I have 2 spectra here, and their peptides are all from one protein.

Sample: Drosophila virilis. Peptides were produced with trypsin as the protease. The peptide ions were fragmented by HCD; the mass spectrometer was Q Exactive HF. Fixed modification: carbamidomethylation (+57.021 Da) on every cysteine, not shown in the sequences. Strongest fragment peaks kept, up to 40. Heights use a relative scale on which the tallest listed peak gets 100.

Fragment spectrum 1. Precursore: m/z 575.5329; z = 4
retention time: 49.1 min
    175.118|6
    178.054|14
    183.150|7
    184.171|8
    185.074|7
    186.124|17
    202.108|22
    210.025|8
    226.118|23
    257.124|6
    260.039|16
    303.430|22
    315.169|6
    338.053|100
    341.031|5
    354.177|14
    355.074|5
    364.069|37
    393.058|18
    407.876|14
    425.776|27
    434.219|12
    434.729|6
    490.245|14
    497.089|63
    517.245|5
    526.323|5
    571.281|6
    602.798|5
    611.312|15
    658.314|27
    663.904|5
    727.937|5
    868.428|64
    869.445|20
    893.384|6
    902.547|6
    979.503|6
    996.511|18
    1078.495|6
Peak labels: {"175.12": "y1", "434.22": "y3", "571.28": "y4", "658.31": "y5", "434.73": "y7++", "996.51": "y8", "611.31": "y10++", "407.88": "y10+++", "186.12": "b2", "315.17": "b3", "517.25": "b5", "1078.50": "b10", "490.25": "y8-NH3++", "602.80": "y10-NH3++", "354.18": "internal-PQQ"}
Peptide: GKEMAKGDFNPQQPLSHMQR
Estimated probability: 99%
Also possible: nothing close

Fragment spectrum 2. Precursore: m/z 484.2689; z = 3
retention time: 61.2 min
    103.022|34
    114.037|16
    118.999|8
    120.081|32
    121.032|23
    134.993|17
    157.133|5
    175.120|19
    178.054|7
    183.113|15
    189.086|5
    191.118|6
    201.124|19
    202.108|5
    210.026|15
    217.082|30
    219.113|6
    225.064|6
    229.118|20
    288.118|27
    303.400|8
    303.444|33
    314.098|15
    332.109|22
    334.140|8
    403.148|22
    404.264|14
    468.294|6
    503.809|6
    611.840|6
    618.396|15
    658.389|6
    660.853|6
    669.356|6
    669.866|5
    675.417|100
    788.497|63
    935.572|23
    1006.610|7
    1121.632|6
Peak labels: {"175.12": "y1", "404.26": "y3", "618.40": "y5", "675.42": "y6", "788.50": "y7", "935.57": "y8", "468.29": "y8++", "1006.61": "y9", "503.81": "y9++", "1121.63": "y10", "611.84": "y11++", "669.36": "y12++", "229.12": "b2", "658.39": "y6-NH3", "660.85": "y12-NH3++", "201.12": "a2", "189.09": "internal-DT-CO", "191.12": "internal-AF-CO", "217.08": "internal-DT", "219.11": "internal-AF", "288.12": "internal-TDA", "314.10": "internal-DTD-H2O", "332.11": "internal-DTD", "334.14": "internal-DAF", "403.15": "internal-DTDA", "120.08": "Imm-F"}
Peptide: IDTDAFLGTLTKR
Estimated probability: 99%
Also possible: nothing close

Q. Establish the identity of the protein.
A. Cytokine-like nuclear factor N-PAC (Dvir\GJ17926, A0A0Q9W7W0).

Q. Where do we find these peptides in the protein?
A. IDTDAFLGTLTKR (276-288), GKEMAKGDFNPQQPLSHMQR (547-566).

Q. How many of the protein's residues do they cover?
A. The sequence coverage is 33 of 656 residues, equal to 5%.